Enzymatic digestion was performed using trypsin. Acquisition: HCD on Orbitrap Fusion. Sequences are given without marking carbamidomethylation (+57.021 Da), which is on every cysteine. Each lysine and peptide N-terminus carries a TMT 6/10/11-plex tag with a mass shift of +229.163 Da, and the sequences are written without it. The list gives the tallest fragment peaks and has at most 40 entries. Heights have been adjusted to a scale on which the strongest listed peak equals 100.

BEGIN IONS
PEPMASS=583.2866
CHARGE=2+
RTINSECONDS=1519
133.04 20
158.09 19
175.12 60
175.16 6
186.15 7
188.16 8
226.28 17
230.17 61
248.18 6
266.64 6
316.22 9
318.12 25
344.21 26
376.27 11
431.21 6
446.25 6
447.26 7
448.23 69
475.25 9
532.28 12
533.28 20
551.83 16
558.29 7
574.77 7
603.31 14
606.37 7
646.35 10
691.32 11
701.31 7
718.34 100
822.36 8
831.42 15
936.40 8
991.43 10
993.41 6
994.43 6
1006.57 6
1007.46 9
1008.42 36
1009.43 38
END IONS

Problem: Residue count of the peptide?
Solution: It contains 8 residues.

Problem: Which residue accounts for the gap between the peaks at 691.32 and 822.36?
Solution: With a residue mass of 131.04, methionine (M) matches the gap of 131.04.

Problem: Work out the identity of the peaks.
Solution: 175.12 (y1 +R) | 448.23 (y3 +LC) | 691.32 (y6 +GAD) | 822.36 (y7 +M) | 344.21 (b1 +N) | 475.25 (b2 +M) | 532.28 (b3 +G) | 603.31 (b4 +A) | 718.34 (b5 +D) | 831.42 (b6 +L) | 158.09 (y1-17) | 318.12 (y2-17) | 431.21 (y3-17) | 701.31 (b5-17) | 316.22 (a1) | 447.26 (a2) | 574.77 (prec-17^2) | 133.04 (imm(C(cam))) | 230.17 (intact tag)

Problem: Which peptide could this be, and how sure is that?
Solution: NMGADLCR
Est. probability: 99%
Other possibilities: none in contention

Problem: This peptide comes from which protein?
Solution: Procollagen-lysine,2-oxoglutarate 5-dioxygenase 1 (PLOD1, Q02809), residues 363 to 370.

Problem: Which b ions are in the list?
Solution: b1, b2, b3, b4, b5 and b6.

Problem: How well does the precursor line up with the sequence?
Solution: The calculated m/z comes out at 583.2864, for an error of +0.3 ppm.

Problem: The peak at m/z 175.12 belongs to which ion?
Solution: The ion y1 gives the peak at m/z 175.12; it corresponds to the last residue (R), charge 1+.